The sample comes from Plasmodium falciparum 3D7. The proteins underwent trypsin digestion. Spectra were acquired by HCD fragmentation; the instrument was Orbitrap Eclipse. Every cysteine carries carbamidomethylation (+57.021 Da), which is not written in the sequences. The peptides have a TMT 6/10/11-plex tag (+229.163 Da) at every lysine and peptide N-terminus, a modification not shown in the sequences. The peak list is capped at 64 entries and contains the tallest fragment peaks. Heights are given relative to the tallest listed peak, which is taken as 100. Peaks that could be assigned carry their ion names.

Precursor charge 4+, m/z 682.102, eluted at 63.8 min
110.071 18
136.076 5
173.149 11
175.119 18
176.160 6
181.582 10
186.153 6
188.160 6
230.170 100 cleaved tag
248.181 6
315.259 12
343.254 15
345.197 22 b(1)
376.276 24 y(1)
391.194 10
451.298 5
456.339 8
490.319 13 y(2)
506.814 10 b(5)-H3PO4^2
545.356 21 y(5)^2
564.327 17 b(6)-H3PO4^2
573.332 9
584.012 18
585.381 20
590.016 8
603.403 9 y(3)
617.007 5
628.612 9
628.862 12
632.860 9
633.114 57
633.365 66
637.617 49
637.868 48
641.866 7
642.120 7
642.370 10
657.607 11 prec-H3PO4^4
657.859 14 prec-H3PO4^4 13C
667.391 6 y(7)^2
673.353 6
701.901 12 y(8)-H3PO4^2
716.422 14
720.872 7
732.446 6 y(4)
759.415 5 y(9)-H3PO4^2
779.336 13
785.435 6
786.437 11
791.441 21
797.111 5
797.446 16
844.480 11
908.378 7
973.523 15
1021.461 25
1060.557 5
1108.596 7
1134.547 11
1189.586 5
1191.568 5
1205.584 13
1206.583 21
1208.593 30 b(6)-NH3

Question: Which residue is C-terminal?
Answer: K = lysine.

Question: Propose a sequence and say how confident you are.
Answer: DINKT[Phospho]DS[Phospho]EDKEINK (99%)

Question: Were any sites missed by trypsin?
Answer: Missed sites: 2, after K4 and K10.

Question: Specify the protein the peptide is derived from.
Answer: FPL domain-containing protein (PF3D7_0619000.2, A0A143ZX45), residues 1095 to 1108 (other genes whose proteins hold it: 1).